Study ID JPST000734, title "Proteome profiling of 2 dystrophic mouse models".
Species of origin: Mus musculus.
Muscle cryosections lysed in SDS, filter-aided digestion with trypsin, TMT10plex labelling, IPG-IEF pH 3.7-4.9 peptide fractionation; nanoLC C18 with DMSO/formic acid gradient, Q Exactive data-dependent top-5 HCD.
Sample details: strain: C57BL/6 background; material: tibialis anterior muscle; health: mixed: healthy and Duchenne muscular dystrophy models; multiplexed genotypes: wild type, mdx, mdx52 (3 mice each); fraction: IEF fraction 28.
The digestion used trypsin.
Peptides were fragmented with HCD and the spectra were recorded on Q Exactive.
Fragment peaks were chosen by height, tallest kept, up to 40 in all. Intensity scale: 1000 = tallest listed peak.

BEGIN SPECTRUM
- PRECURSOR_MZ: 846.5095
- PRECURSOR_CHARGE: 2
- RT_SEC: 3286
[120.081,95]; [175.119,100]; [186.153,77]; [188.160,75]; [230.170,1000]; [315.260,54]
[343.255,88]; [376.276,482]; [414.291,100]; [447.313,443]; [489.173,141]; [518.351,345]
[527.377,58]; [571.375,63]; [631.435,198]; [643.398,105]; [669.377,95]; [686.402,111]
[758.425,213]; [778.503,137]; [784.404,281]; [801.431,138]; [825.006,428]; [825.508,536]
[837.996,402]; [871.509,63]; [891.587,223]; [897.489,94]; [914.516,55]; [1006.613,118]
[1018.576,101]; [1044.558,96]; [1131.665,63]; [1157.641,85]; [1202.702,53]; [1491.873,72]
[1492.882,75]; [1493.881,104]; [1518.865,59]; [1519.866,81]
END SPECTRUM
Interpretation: (tmt)-LK(succ)DDLFLAAK(tmt) (0.90)
Molecular formula: C73[13C]8H132N14[15N]2O22 | Theoretical neutral mass: 1690.9911 Da | Protein match: Histone-lysine N-methyltransferase Smyd1 (Smyd1, P97443) | Position in protein: 283-292 | Observed mass: 1691.004 Da | Cleavage: one end was not made by the enzyme | Order not fixed by the main ion series: K2-D3
Fragment ions: 376.276 (y(1)) | 447.313 (y(2)) | 518.351 (y(3)) | 631.435 (y(4)) | 778.503 (y(5)) | 891.587 (y(6)) | 1006.613 (y(7)) | 343.255 (b(1)) | 1157.641 (b(7)-NH3) | 315.260 (a(1)) | 837.996 (precursor-NH3 2+) | 120.081 (F immonium) | 230.170 (tag ion)